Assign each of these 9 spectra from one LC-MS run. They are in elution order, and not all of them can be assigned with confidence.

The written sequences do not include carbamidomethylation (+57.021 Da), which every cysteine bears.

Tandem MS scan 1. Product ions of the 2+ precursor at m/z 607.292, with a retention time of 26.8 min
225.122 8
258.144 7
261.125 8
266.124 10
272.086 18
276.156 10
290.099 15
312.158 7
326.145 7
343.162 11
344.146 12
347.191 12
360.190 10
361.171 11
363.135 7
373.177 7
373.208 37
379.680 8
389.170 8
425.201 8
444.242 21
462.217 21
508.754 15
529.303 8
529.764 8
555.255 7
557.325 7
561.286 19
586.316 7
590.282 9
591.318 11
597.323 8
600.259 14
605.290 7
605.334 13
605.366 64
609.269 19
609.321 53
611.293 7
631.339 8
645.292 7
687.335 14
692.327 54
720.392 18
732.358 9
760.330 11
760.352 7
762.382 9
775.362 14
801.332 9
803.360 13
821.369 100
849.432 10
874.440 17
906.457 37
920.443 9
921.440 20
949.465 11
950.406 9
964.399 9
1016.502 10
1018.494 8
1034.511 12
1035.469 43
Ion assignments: no assignments
Hits: no peptide assigned

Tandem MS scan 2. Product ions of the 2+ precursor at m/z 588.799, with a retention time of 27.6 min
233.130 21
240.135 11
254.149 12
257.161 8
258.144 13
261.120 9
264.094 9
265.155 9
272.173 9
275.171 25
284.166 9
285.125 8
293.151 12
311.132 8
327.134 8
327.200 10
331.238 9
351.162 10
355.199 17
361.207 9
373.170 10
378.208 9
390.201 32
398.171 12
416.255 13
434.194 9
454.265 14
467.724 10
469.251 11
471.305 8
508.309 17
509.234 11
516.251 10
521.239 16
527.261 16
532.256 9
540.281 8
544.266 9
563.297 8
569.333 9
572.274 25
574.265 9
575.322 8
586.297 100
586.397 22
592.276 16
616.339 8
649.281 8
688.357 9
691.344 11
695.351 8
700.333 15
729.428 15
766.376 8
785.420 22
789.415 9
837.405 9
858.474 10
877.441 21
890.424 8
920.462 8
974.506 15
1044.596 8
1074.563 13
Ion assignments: 390.20 is y3, 275.17 is y2, 877.44 is y8, 521.24 is y4, 592.28 is y5, 974.51 is y9, 258.14 is y2-NH3, 691.34 is y6, 373.17 is y3-NH3, 257.16 is y2-H2O
Hits:
1) TTPSVVAMN(deam)QK (confident)

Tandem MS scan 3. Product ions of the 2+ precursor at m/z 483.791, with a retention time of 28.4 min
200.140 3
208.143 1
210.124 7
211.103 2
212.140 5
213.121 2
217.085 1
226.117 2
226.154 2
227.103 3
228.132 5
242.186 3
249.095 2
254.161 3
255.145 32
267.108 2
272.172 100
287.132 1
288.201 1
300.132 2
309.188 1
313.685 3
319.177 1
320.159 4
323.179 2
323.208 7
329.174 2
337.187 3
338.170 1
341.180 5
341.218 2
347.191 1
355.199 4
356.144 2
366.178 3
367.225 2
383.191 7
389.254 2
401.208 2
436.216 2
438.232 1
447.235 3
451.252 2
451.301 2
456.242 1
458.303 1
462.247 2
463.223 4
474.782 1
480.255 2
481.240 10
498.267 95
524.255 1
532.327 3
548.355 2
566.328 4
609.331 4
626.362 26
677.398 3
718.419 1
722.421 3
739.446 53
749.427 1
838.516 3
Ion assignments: 272.17 is y2, 498.27 is y4, 739.45 is y6, 255.15 is y2-NH3, 626.36 is y5, 481.24 is y4-NH3, 323.21 is b3-H2O, 210.12 is b2-H2O, 228.13 is b2, 609.33 is y5-NH3, 355.20 is int. KPE, 227.10 is int. PE, 254.16 is y2-H2O, 722.42 is y6-NH3, 242.19 is int. LK, 200.14 is a2, 838.52 is y7, 337.19 is int. KPE-H2O, 313.69 is y5++, 677.40 is b6-H2O, 480.26 is y4-H2O, 226.15 is b4-H2O++, 548.36 is b5-H2O, 341.22 is b3, 451.30 is b4-H2O, 474.78 is precursor-H2O++
Hits:
1) QVLKPEPR (confident)

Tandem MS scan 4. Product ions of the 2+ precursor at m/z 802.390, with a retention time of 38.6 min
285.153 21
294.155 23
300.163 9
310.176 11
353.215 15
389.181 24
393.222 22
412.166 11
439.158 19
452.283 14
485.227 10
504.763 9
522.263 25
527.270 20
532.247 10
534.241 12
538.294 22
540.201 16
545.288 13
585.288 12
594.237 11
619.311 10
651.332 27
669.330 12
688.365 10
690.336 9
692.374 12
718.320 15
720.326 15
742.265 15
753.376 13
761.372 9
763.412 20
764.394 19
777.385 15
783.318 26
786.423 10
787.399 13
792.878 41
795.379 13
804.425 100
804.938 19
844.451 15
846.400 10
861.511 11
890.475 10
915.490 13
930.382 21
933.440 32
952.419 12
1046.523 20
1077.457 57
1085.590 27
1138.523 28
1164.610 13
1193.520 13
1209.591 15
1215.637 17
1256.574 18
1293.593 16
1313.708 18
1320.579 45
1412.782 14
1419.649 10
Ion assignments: 792.88 is precursor-H2O++, 651.33 is y11++, 538.29 is y4, 1046.52 is y9-NH3, 439.16 is b4, 1293.59 is b12, 540.20 is b5, 742.27 is b7, 1164.61 is y10, 952.42 is b9, 861.51 is y7, 310.18 is y2
Hits:
1) DDAHTDSPLLEVYK at M+1 (confident)

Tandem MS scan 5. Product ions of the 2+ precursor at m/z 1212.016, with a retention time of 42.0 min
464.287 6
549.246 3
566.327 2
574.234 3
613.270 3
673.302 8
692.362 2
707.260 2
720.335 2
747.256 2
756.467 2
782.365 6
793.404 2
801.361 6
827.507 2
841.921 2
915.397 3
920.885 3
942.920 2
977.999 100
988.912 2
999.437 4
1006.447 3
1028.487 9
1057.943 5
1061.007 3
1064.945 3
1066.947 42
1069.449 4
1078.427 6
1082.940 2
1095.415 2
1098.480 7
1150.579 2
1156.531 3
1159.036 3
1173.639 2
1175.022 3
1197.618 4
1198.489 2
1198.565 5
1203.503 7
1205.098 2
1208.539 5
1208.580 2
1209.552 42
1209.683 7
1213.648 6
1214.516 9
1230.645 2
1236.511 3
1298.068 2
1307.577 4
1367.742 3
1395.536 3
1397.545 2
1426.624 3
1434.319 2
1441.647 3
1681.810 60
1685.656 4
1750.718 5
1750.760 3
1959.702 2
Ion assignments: no assignments
Hits: unassigned

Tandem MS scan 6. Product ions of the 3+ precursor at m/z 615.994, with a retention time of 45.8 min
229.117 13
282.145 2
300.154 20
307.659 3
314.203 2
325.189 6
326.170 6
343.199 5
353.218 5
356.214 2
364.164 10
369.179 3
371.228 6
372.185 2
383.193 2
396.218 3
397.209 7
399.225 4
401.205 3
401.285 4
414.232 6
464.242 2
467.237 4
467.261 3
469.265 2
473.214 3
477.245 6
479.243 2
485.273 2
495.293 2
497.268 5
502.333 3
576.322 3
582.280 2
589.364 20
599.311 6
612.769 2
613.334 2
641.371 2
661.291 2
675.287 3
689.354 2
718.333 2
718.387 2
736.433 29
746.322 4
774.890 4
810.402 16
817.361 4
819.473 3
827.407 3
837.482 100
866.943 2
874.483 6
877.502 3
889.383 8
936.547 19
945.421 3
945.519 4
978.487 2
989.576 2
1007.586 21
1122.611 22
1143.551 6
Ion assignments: 810.40 is y15++, 364.16 is y3, 477.25 is y4, 599.31 is y11++, 874.48 is y8, 945.52 is y9, 774.89 is y14++, 576.32 is y5, 866.94 is y16++
Hits:
1) LIAGFFDHAAQVVICGK (probable)

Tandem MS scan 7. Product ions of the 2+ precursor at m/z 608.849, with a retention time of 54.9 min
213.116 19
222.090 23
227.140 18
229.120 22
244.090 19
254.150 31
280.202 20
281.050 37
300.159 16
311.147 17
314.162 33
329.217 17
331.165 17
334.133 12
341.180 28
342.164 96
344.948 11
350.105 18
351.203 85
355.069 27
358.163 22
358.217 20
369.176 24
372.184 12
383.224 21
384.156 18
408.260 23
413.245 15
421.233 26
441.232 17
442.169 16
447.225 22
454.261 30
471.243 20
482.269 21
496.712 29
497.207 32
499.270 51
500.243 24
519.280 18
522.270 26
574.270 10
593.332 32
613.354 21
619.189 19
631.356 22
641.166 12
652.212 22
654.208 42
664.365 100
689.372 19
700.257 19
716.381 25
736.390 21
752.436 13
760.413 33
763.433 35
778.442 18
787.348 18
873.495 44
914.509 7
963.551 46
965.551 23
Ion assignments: 664.37 is y6, 351.20 is y3, 963.55 is y9, 763.43 is y7, 593.33 is y5, 254.15 is b2, 454.26 is b4, 341.18 is b3, 447.23 is int. EIFG, 736.39 is b7-NH3
Hits:
1) (+26)-VQSIVAEIFGK (likely)

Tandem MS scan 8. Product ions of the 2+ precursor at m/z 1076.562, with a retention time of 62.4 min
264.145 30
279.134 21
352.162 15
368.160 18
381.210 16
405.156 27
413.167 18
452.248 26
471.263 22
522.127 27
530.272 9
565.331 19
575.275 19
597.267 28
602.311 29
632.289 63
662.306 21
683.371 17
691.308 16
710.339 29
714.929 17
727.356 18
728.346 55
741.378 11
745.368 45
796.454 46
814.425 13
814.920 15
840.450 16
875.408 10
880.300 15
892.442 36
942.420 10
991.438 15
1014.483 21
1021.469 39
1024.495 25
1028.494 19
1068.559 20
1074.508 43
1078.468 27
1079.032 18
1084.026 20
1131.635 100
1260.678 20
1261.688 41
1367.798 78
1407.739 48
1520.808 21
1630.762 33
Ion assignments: 1131.64 is y10, 632.29 is b6, 728.35 is b7-NH3, 1407.74 is y12, 745.37 is b7, 1021.47 is b9, 892.44 is b8, 405.16 is b4, 452.25 is y4, 1520.81 is y13, 1260.68 is y11, 565.33 is y5, 727.36 is b7-H2O, 381.21 is y3, 875.41 is b8-NH3
Hits:
1) TTSDNLLFEPLNELLAYAK (probable)

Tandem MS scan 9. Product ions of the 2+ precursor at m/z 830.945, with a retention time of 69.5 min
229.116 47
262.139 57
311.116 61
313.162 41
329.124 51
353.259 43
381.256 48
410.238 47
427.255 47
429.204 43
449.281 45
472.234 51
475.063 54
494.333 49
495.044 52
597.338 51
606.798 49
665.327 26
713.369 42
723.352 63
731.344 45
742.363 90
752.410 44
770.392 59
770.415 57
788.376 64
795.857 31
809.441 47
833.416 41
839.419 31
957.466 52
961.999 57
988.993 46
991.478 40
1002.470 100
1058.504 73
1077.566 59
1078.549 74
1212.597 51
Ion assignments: 1002.47 is b9, 742.36 is b7, 1212.60 is b11, 427.26 is b4, 449.28 is y4, 839.42 is b8
Hits:
1) EAILDAEPYPILGLF (likely)

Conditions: Source species: Arabidopsis thaliana. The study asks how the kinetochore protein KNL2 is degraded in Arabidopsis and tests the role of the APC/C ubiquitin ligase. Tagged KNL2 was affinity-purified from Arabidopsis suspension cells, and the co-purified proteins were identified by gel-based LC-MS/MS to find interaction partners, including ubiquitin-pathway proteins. The proteins underwent trypsin digestion. Source instrument: maXis.